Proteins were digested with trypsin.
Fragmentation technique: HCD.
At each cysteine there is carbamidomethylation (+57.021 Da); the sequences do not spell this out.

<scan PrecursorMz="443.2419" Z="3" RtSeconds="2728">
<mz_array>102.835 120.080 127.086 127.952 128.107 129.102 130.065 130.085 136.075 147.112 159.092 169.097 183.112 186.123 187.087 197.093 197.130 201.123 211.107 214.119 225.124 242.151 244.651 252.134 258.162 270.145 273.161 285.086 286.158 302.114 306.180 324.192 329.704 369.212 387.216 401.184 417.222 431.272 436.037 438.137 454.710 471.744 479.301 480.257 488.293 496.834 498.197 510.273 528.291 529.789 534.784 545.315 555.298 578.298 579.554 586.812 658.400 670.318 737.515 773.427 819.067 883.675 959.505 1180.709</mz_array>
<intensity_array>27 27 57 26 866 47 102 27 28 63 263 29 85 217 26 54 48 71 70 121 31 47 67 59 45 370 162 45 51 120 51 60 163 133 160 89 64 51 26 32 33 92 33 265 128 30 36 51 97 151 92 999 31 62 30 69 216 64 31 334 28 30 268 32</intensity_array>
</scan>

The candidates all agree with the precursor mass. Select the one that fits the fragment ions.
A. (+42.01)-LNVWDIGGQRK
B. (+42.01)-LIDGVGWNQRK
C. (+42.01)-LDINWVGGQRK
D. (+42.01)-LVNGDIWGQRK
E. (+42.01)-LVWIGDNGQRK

A, that is, (+42.01)-LNVWDIGGQRK. Matched b and y ions by option: 18 for A, 5 for B, 7 for C, 8 for D and 5 for E.

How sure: 0.99
Peaks accounted for: 128.107 = a1, 129.102 = y1-H2O, 130.085 = y1-NH3, 147.112 = y1, 159.092 = immonium W, 186.123 = internal-NV-CO, 214.119 = internal-NV, 242.151 = a2, 244.651 = y4^2, 252.134 = b2-H2O, 270.145 = b2, 273.161 = y5^2, 302.114 = internal-WD, 329.704 = y6^2, 369.212 = b3, 387.216 = y7^2, 401.184 = internal-VWD, 431.272 = y3, 471.744 = y8-NH3^2, 480.257 = y8^2, 488.293 = y4, 528.291 = y5-NH3, 529.789 = y9^2, 545.315 = y5, 555.298 = b4, 578.298 = y10-NH3^2, 586.812 = y10^2, 658.400 = y6, 670.318 = b5, 773.427 = y7, 959.505 = y8